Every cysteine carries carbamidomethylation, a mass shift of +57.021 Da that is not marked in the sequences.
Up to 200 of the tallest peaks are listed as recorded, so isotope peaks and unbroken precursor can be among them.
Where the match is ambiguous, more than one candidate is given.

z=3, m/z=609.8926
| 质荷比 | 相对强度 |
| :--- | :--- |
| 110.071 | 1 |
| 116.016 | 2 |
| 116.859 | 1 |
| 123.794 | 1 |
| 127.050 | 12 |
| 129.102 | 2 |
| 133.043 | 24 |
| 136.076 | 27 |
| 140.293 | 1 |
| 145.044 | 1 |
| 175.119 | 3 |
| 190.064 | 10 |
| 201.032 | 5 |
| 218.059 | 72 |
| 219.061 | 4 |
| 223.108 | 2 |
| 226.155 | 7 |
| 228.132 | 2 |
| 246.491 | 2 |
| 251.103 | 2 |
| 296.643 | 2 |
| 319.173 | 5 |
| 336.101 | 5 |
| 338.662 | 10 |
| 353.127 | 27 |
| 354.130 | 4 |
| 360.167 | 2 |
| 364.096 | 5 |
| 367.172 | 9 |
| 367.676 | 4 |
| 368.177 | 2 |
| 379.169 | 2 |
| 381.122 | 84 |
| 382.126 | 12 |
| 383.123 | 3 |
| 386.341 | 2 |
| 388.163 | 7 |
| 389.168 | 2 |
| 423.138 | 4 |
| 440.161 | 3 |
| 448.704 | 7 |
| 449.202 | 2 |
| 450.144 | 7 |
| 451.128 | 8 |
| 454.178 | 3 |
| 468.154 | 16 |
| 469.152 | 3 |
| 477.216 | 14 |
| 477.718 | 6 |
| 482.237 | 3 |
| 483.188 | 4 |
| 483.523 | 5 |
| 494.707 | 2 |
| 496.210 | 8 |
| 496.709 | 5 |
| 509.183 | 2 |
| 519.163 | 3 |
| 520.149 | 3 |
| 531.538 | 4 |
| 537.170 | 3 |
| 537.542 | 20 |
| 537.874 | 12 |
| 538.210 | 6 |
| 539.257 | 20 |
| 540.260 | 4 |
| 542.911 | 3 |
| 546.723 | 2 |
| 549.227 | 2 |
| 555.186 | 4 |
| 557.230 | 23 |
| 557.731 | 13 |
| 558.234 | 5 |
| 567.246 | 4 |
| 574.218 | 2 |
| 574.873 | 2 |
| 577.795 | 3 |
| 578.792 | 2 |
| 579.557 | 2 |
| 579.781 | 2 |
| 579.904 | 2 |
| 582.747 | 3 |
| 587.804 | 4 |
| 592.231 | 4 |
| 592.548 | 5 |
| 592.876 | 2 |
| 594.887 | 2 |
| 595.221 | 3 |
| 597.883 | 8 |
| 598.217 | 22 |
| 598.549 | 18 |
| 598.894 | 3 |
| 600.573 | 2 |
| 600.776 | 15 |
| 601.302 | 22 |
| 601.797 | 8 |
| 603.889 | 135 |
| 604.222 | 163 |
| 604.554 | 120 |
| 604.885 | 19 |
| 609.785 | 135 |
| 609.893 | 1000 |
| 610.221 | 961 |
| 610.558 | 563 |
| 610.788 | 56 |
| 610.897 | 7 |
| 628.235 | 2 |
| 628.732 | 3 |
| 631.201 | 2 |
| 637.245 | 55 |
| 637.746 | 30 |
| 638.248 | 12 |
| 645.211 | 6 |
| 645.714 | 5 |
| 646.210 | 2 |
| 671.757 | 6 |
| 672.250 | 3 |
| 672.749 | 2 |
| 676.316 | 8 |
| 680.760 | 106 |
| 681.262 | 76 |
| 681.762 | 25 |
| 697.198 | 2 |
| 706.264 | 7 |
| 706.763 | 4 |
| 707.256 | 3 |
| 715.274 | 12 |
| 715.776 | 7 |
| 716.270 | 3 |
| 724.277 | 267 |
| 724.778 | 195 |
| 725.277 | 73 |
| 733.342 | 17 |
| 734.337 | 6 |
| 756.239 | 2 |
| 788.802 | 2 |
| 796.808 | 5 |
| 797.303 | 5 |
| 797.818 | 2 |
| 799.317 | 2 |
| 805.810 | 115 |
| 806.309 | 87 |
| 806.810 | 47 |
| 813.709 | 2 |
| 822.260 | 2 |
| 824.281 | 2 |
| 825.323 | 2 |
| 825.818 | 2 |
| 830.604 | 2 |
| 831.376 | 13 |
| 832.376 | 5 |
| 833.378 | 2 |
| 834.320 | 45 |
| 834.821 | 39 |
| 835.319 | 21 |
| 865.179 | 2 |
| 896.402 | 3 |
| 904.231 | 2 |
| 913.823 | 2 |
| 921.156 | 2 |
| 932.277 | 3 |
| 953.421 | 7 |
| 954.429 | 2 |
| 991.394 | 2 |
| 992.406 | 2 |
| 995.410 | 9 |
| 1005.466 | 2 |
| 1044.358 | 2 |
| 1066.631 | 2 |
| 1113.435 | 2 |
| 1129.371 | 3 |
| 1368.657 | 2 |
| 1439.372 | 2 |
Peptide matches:
1. CGYSSCCGYGHGYGSR (99%)
Theoretical neutral mass: 1826.6559 Da | Explained intensity: 61% | Order taken from the database: G14-S15
Peak assignments:
110.071 immonium H
133.043 a1
136.076 immonium Y
175.119 y1
190.064 a2
218.059 b2
219.061 b2 13C
223.108 int. YS-CO
251.103 int. YS
319.173 y3
338.662 y6^2+
353.127 a3
354.130 a3 13C
367.172 y7^2+
367.676 y7^2+ 13C
368.177 y7^2+ 13C2
381.122 b3
382.126 b3 13C
440.161 a4
448.704 y8^2+
449.202 y8^2+ 13C
450.144 b4-H2O
468.154 b4
477.216 y9^2+
477.718 y9^2+ 13C
482.237 y4
483.188 y13^3+
483.523 y13^3+ 13C
537.542 y14^3+
537.874 y14^3+ 13C
538.210 y14^3+ 13C2
539.257 y5
540.260 y5 13C
555.186 b5
557.230 y10^2+
557.731 y10^2+ 13C
558.234 y10^2+ 13C2
603.889 precursor-H2O^3+
604.222 precursor-H2O^3+ 13C
604.554 precursor-H2O^3+ 13C2
604.885 precursor-H2O^3+ 13C3
609.893 precursor^3+
628.235 y11-H2O^2+
628.732 y11-NH3^2+
637.245 y11^2+
637.746 y11^2+ 13C
638.248 y11^2+ 13C2
645.211 b11^2+
645.714 b11^2+ 13C
646.210 b11^2+ 13C2
671.757 y12-H2O^2+
672.250 y12-NH3^2+
672.749 y12-NH3^2+ 13C
676.316 y6
680.760 y12^2+
681.262 y12^2+ 13C
681.762 y12^2+ 13C2
715.274 y13-H2O^2+
715.776 y13-H2O^2+ 13C
724.277 y13^2+
724.778 y13^2+ 13C
725.277 y13^2+ 13C2
733.342 y7
796.808 y14-H2O^2+
797.303 y14-H2O^2+ 13C
805.810 y14^2+
806.309 y14^2+ 13C
806.810 y14^2+ 13C2
834.320 y15^2+
834.821 y15^2+ 13C
835.319 y15^2+ 13C2
896.402 y8
932.277 b8
953.421 y9
954.429 y9 13C

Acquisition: Sample details: run type: standard. Precursors were fragmented using HCD. Material: synthetic peptides.